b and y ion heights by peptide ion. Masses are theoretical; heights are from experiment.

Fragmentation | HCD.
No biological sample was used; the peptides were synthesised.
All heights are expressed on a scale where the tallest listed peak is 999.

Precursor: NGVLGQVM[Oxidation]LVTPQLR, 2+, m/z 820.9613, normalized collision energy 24
172.072; 150 [b2+]
175.119; 70 [y1+]
271.140; 839 [b3+]
288.203; 50 [y2+]
384.224; 230 [b4+]
416.262; 10 [y3+]
441.246; 50 [b5+]
487.279; 10 [y8++]
513.314; 919 [y4+]
536.813; 30 [y9++]
569.304; 130 [b6+]
600.842; 30 [y10++]
614.362; 999 [y5+]
629.353; 60 [y11++]
668.373; 200 [b7+]
685.895; 430 [y12++]
713.430; 290 [y6+]
735.429; 70 [y13++]
763.940; 40 [y14++]
815.408; 80 [b8+]
826.515; 230 [y7+]
928.492; 110 [b9+]
973.550; 509 [y8+]
1027.560; 230 [b10+]
1072.618; 360 [y9+]
1128.608; 180 [b11+]
1200.677; 120 [y10+]
1257.698; 490 [y11+]
1353.719; 30 [b13+]
1370.782; 240 [y12+]
1466.804; 10 [b14+]

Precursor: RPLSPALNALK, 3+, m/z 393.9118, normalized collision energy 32
147.113; 200 [y1+]
254.161; 260 [b2+]
260.197; 180 [y2+]
276.169; 30 [b5++]
279.684; 20 [y5++]
331.234; 150 [y3+]
363.729; 220 [y7++]
367.245; 549 [b3+]
445.277; 280 [y4+]
454.277; 999 [b4+]
551.330; 10 [b5+]
558.361; 430 [y5+]
622.367; 370 [b6+]
629.398; 330 [y6+]
726.451; 160 [y7+]
735.451; 30 [b7+]

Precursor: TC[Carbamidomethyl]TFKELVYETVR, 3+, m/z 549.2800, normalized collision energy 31
175.119; 160 [y1+]
262.086; 150 [b2+]
334.174; 70 [y5++]
363.133; 50 [b3+]
375.235; 260 [y3+]
440.715; 70 [b7++]
504.278; 400 [y4+]
568.819; 100 [y9++]
642.353; 50 [y10++]
667.341; 999 [y5+]
692.877; 70 [y11++]
766.409; 250 [y6+]
767.339; 170 [b6+]
772.893; 60 [y12++]
879.493; 150 [y7+]
880.423; 220 [b7+]
979.492; 100 [b8+]
1008.536; 210 [y8+]
1136.631; 40 [y9+]

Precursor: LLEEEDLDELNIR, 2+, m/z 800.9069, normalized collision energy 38
175.119; 450 [y1+]
227.175; 599 [b2+]
288.203; 180 [y2+]
356.218; 110 [b3+]
402.246; 230 [y3+]
485.261; 30 [b4+]
515.330; 480 [y4+]
644.373; 999 [y5+]
759.400; 569 [y6+]
872.484; 579 [y7+]
987.511; 440 [y8+]
1116.553; 330 [y9+]
1245.596; 280 [y10+]
1374.638; 290 [y11+]
1487.722; 40 [y12+]